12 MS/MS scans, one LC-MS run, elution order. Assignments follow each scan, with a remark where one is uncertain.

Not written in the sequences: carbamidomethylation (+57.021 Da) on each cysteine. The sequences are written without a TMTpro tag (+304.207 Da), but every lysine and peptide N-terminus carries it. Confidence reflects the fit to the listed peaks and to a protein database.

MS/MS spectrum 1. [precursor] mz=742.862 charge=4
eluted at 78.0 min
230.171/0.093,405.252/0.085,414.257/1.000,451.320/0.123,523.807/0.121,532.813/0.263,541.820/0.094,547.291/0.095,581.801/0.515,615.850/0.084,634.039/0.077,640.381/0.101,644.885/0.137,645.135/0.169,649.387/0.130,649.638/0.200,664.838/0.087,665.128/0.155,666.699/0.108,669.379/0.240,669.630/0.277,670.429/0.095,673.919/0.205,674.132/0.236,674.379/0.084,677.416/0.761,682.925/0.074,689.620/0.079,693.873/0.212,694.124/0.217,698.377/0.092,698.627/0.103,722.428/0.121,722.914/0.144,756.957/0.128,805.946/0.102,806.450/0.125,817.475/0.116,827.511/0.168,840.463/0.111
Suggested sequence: RLPSS(+79.97)PAS(+79.97)PS(+79.97)PKGT(+79.97)PEK [95%]; or RLPS(+79.97)SPAS(+79.97)PS(+79.97)PKGT(+79.97)PEK [5%]
The site of the modification is ambiguous.
Peaks accounted for (first sequence):
414.257  b5-H3PO4^2
451.320  y1
547.291  b7^2
581.801  b8-H3PO4^2
649.638  y11^3
673.919  y7-H3PO4^2
674.379  y6^2
677.416  y3
722.914  y7^2
805.946  y9-H3PO4^2
806.450  y9-H3PO4^2 iso1
817.475  y5-H3PO4
827.511  b5-H3PO4

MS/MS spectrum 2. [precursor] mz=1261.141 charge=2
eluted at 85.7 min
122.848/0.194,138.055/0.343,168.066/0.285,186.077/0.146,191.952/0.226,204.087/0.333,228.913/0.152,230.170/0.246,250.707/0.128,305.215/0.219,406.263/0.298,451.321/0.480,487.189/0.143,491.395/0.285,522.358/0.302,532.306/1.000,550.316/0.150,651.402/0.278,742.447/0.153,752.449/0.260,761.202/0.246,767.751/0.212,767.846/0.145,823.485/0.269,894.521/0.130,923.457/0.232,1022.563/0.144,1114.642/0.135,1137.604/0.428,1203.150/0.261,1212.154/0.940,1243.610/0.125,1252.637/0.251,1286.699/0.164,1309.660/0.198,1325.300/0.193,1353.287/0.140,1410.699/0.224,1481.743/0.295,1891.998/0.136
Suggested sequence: TGSPLT(+79.97)VATGN(+0.98)DQAATEAK [90%]
Peaks accounted for:
305.215  tag ion
406.263  b1
451.321  y1
522.358  y2
532.306  b3-H2O
550.316  b3
651.402  y3
742.447  b5-H2O
752.449  y4
823.485  y5
894.521  y6
923.457  b6-H2O
1114.642  b9-H3PO4
1137.604  y8
1212.154  precursor-H3PO4^2
1252.637  y9
1286.699  b11-H3PO4
1309.660  y10
1410.699  y11
1481.743  y12

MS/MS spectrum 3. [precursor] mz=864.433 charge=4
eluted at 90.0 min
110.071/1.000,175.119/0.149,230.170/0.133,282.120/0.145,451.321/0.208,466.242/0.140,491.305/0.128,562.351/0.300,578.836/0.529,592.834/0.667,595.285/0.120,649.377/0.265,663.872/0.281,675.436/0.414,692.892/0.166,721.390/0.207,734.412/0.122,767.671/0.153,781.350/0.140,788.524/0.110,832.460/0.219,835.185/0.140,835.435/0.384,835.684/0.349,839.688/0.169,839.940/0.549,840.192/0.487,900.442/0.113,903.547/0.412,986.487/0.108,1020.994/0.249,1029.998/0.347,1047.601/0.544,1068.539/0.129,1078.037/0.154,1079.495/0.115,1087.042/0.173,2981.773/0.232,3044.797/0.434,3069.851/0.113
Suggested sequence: GSIILDSGHLSTASS(+79.97)SDDLKGEEGSFR via the M+1 peak [30%]; or GSIILDSGHLSTASSS(+79.97)DDLKGEEGSFR via the M+1 peak [30%]; or GSIILDSGHLSTAS(+79.97)SSDDLKGEEGSFR via the M+1 peak [30%]; or GSIILDSGHLST(+79.97)ASSSDDLKGEEGSFR via the M+1 peak [5%]
The site of the modification is ambiguous.
Peaks accounted for (first sequence):
110.071  imm(H)
175.119  y1
282.120  internal-SGH
466.242  y4
562.351  b3
592.834  b9^2
595.285  y5
649.377  b10^2
663.872  y9^2
675.436  b4
692.892  b11^2
721.390  y10^2
734.412  b12-H2O^2
781.350  y7
788.524  b5
839.688  precursor-H3PO4^4
839.940  precursor-H3PO4^4 iso1
840.192  precursor-H3PO4^4 iso2
900.442  y14-H3PO4^2
903.547  b6
986.487  y16-H3PO4^2
1029.998  y17-H3PO4^2
1047.601  b8

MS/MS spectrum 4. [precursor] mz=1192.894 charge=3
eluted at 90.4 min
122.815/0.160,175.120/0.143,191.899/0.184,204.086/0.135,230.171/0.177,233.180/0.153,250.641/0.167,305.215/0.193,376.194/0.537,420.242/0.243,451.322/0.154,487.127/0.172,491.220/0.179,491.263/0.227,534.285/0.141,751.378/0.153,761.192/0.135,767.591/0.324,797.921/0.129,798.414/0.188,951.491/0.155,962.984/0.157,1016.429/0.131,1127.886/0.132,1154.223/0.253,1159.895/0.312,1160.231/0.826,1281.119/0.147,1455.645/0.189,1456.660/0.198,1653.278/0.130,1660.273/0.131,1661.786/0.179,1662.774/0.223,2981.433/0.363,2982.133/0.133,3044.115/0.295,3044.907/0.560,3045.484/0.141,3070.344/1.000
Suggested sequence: DNS(+79.97)SIDKEDN(+0.98)QSVCSQESLFLDNSR [35%]; or DNS(+79.97)SIDKEDNQSVCSQESLFLDNSR via the M+1 peak [25%]; or DNSS(+79.97)IDKEDNQSVCSQESLFLDNSR via the M+1 peak [20%]; or DNS(+79.97)SIDKEDNQ(+0.98)SVCSQESLFLDNSR [10%]; or none of these [10%]
Peaks accounted for (first sequence):
175.120  y1
305.215  tag ion
376.194  y3
420.242  b1
491.220  y4
534.285  b2
751.378  y6
797.921  b9-H3PO4^2
951.491  y8
962.984  b12-H3PO4^2
1016.429  b6
1160.231  precursor-H3PO4^3
1281.119  y19^2
1455.645  y12
1456.660  y12 iso1

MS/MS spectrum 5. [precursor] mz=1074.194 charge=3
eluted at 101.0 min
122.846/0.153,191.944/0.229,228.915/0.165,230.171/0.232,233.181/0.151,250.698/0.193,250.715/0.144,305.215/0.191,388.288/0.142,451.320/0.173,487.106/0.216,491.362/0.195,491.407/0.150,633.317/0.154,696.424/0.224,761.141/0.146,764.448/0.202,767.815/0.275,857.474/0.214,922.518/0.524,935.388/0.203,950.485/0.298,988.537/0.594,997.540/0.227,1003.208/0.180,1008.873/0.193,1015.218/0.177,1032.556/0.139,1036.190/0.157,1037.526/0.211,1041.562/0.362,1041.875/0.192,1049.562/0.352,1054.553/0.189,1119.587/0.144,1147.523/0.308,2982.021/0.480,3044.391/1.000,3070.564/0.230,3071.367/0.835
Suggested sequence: GS(+79.97)SDGFIVPPN(+0.98)KDGAS(+79.97)PEGTSK [85%]; or none of these [15%]
Peaks accounted for:
305.215  tag ion
451.320  y1
633.317  b4-H3PO4
696.424  y4
857.474  internal-PPN(+0.98)KD
922.518  y6
935.388  b6
950.485  b7-H3PO4
988.537  y14-H3PO4^2
1037.526  y14^2
1049.562  b8-H3PO4
1119.587  y9-H3PO4
1147.523  b8

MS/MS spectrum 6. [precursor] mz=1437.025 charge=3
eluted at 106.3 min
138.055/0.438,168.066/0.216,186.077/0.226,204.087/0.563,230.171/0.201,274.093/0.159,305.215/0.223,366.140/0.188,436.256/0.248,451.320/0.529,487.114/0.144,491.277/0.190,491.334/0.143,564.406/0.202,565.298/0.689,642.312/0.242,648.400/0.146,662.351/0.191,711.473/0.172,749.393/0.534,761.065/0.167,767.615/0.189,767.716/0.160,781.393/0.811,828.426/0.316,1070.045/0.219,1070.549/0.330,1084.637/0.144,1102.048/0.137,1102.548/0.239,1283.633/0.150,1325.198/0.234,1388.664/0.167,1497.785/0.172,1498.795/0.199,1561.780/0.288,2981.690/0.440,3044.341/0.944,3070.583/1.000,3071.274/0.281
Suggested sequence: MEPPS(+79.97)PTQEGGPSQNALPSTQLDPGGGLMAHEGGM(+15.99)K via the M+1 peak [55%]; or none of these [45%]
Peaks accounted for:
305.215  tag ion
436.256  b1
451.320  y1
565.298  b2
642.312  internal-PSTQLD
648.400  y4-CH4SO
662.351  b3
749.393  y13-CH4SO^2
781.393  y13^2
828.426  b5-H3PO4
1070.045  y19-CH4SO^2
1070.549  y19-CH4SO^2 iso1
1102.048  y19^2
1102.548  y19^2 iso1
1283.633  b9-H3PO4
1497.785  y13-CH4SO
1498.795  y13-CH4SO iso1
1561.780  y13

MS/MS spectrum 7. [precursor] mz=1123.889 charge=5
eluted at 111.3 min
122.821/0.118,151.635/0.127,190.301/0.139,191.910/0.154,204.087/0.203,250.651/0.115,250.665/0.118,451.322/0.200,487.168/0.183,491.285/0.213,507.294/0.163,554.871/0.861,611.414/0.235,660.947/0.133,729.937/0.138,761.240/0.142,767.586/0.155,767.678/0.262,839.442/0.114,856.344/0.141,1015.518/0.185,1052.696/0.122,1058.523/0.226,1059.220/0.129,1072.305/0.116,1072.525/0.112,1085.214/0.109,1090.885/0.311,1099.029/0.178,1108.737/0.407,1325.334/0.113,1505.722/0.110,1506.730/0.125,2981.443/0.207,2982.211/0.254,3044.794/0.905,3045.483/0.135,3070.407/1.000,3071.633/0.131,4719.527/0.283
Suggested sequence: MAPPPKEVEEDS(+79.97)EDEEM(+15.99)S(+79.97)EDEDDS(+79.97)S(+79.97)GEEEVVIPQKK [50%]; or none of these [50%]
Peaks accounted for:
451.322  y1
507.294  b2
554.871  y4^2
611.414  y5^2
660.947  y6^2
729.937  b8^2
1015.518  b13-H3PO4^2
1108.737  y4

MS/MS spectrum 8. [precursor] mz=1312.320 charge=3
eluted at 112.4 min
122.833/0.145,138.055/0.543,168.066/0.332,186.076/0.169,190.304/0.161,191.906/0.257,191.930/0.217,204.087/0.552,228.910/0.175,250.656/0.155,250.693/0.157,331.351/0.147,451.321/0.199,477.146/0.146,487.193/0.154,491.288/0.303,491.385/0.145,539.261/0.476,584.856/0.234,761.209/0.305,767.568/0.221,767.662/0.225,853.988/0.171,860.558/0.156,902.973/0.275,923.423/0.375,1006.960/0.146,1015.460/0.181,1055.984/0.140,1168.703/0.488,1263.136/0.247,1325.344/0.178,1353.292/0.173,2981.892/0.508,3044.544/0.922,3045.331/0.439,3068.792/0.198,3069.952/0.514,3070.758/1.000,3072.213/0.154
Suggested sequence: GEGPSSVLSEGCHEDPSVPPNFT(+79.97)PPNPQALK via the M+2 peak [60%]; or none of these [40%]
Peaks accounted for:
451.321  y1
491.288  b2
584.856  y8^2
853.988  y13-H3PO4^2
860.558  y5
902.973  y13^2
923.423  b15^2
1015.460  b17^2
1055.984  b18-H2O^2
1168.703  y8

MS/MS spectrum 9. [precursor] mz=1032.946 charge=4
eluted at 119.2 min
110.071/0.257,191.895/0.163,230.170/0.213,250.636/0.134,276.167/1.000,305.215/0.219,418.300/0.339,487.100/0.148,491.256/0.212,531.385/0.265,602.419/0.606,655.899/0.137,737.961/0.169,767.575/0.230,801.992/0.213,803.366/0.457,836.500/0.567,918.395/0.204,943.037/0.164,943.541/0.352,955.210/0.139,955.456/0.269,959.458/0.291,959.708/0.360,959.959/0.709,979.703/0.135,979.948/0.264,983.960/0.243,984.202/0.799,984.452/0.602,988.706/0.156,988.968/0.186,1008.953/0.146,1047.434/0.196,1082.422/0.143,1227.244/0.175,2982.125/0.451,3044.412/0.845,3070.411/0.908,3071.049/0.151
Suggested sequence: LLAPEDVKQS(+79.97)PDEFCHS(+79.97)DFEDAS(+79.97)QGSDTR [45%]; or LLAPEDVKQS(+79.97)PDEFCHS(+79.97)DFEDASQGS(+79.97)DTR [40%]
The site of the modification is ambiguous.
Peaks accounted for (first sequence):
110.071  imm(H)
276.167  y2
305.215  tag ion
418.300  b1
531.385  b2
602.419  b3
737.961  b8^2
801.992  b9^2
803.366  y8-H3PO4
836.500  b10-H3PO4^2
918.395  y9-H3PO4
943.541  b6
1047.434  y10-H3PO4

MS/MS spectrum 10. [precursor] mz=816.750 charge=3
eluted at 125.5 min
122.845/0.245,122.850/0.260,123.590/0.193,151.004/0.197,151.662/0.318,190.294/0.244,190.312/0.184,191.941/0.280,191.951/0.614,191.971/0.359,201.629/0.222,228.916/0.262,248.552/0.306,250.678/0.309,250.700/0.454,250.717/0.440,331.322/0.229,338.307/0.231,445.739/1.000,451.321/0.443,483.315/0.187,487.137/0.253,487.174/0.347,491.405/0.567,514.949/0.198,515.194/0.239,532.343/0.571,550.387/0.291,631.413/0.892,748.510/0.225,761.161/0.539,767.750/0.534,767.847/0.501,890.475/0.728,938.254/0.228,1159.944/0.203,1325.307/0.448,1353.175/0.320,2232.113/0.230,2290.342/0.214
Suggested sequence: NLVPMDPN(+0.98)GLSDPY(+79.97)VK [70%]; or NLVPMDPNGLSDPY(+79.97)VK via the M+1 peak [5%]; or none of these [25%]
A deamidated peptide is hard to tell from a heavier isotope of the unmodified one.
Peaks accounted for (first sequence):
445.739  y4^2
451.321  y1
532.343  b2
550.387  y2
631.413  b3
890.475  y4

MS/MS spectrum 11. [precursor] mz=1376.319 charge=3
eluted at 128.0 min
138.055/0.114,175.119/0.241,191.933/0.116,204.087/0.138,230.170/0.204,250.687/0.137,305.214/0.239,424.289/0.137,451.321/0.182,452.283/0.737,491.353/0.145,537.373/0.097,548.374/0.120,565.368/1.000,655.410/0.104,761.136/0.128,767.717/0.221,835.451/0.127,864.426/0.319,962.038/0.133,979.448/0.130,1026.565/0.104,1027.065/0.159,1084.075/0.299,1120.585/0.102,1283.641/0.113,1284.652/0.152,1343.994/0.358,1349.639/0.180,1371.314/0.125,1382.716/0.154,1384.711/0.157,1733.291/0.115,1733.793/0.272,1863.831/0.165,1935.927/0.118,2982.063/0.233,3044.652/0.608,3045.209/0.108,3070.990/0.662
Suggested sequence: FIPGPEETSEKVENGS(+79.97)LCDQEIDSICSIER [90%]
Peaks accounted for:
175.119  y1
305.214  tag ion
424.289  a1
452.283  b1
537.373  a2
565.368  b2
864.426  y7
962.038  b12^2
979.448  y8
1026.565  b13^2
1027.065  b13^2 iso1
1349.639  y11
1863.831  y16-H3PO4

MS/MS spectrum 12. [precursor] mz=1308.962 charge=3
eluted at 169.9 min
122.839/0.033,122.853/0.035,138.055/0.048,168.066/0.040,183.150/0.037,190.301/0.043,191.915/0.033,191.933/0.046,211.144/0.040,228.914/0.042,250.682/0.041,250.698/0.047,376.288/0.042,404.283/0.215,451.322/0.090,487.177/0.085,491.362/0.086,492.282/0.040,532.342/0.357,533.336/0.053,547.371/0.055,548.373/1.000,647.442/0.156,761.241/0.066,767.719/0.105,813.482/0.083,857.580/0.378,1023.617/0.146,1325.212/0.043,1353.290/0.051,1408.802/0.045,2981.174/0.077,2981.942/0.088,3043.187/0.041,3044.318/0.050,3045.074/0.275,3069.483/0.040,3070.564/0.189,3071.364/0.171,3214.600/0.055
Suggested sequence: VQPPSPLPS(+79.97)S(+79.97)IDSNSS(+79.97)PEEATQFQPIVPK [10%]; or VQPPSPLPS(+79.97)SIDSNS(+79.97)S(+79.97)PEEATQFQPIVPK [10%]; or VQPPSPLPS(+79.97)SIDS(+79.97)NSS(+79.97)PEEATQFQPIVPK [10%]; or VQPPSPLPSS(+79.97)IDSNS(+79.97)S(+79.97)PEEATQFQPIVPK [5%]; or none of these [65%]
The site of the modification is ambiguous.
Peaks accounted for (first sequence):
183.150  internal-PL-CO
211.144  internal-PL
376.288  a1
404.283  b1
451.322  y1
492.282  internal-PPSPL
532.342  b2
548.373  y2
647.442  y3
813.482  b5
857.580  y5
1023.617  b7

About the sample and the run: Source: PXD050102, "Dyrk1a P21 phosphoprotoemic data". The sample was obtained from Mus musculus. Recorded for this sample: material: whole brain; time: postnatal day 21; extract: phosphopeptide immunoaffinity enrichment. The protease here was trypsin. MS/MS on Orbitrap Fusion, fragmentation by HCD.